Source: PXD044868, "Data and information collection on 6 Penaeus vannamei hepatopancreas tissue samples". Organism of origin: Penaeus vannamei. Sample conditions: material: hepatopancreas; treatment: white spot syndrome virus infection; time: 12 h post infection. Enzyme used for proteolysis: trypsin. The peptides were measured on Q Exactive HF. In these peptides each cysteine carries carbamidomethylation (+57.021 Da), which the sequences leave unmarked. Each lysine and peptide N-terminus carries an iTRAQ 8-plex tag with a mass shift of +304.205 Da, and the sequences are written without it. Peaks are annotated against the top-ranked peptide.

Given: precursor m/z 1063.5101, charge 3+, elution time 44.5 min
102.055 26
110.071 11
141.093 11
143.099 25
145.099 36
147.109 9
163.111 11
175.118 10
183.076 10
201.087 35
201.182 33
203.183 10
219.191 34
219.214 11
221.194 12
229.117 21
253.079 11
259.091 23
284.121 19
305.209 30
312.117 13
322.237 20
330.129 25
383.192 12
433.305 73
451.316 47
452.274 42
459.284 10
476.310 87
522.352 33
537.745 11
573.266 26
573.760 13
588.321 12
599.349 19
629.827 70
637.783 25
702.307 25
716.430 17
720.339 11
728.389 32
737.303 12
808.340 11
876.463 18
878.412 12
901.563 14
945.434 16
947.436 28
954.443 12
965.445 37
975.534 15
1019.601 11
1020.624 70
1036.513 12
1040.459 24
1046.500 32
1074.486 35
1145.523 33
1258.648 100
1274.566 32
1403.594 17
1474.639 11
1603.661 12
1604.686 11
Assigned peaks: 102.055 [imm E] | 110.071 [imm H] | 284.121 [int PGE] | 305.209 [intact tag] | 312.117 [int EAE-H2O] | 330.129 [int EAE] | 383.192 [int EVPG] | 433.305 [y1-H2O] | 451.316 [y1] | 452.274 [b1] | 522.352 [y2] | 599.349 [b2] | 629.827 [y9++] | 716.430 [y4] | 728.389 [b3] | 876.463 [y5] | 945.434 [b5] | 975.534 [y6] | 1074.486 [b6] | 1145.523 [b7] | 1258.648 [y9] | 1274.566 [b8] | 1403.594 [b9] | 1474.639 [b10] | 1603.661 [b11]
First choice: FFEGCEAEEAEVEVPGEVCGHAK
Match probability: 99%
Monoisotopic mass: 3187.5052 Da
Share of listed intensity explained: 48%
Backbone bonds with an ion: 16 of 22
Taxon: Penaeus vannamei